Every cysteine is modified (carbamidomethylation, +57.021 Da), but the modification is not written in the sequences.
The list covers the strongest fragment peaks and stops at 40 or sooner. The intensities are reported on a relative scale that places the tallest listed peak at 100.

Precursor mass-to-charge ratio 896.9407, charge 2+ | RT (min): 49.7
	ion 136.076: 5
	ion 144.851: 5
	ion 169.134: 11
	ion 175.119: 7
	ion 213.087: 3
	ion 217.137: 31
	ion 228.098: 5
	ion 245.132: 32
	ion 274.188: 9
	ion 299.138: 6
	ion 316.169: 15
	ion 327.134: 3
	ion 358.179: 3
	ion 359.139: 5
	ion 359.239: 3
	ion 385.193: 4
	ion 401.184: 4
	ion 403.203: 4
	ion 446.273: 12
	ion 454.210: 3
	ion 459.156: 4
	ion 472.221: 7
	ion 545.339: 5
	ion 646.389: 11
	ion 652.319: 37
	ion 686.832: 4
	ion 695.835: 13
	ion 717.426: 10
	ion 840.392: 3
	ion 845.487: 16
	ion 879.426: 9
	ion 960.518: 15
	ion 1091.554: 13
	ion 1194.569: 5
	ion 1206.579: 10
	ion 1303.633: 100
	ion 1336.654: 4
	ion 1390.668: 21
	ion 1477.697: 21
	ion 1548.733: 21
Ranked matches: {"IMASSPDMDQATVSALR": 0.90}
Modified residues: none
Elemental formula: C73H125N21O27S2
Calculated mass: 1791.8495 Da
Precursor error: +9.7 ppm
Explained intensity: 85%
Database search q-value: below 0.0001
Source protein: Pyrroline-5-carboxylate reductase 1, mitochondrial (Pycr1, Q922W5)
Organism: Mus musculus
Residues whose order the peaks leave open: A15-L16
Peak annotations:
| m/z | ion |
|---|---|
| 175.119 | y1 |
| 359.239 | y3 |
| 446.273 | y4 |
| 545.339 | y5 |
| 646.389 | y6 |
| 717.426 | y7 |
| 845.487 | y8 |
| 960.518 | y9 |
| 1091.554 | y10 |
| 1206.579 | y11 |
| 1303.633 | y12 |
| 652.319 | y12++ |
| 1390.668 | y13 |
| 695.835 | y13++ |
| 1477.697 | y14 |
| 1548.733 | y15 |
| 840.392 | y16++ |
| 245.132 | b2 |
| 316.169 | b3 |
| 403.203 | b4 |
| 686.832 | y13-H2O++ |
| 385.193 | b4-H2O |
| 472.221 | b5-H2O |
| 217.137 | a2 |
| 213.087 | int PD |
| 459.156 | int PDMD |

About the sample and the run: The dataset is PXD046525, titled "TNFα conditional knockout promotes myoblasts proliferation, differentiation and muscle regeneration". Biological source: Mus musculus. Nuclear/cytoplasmic protein kit extraction, sonication, acetone precipitation, trypsin digestion, DTT/IAA; nanoLC (EASY-nLC 1200, 25 cm C18, 90 min gradient) on Orbitrap Exploris 480 with FAIMS (-45/-65 V), DDA top-25 HCD. For digestion, trypsin was used. Instrument: Orbitrap Exploris 480, HCD.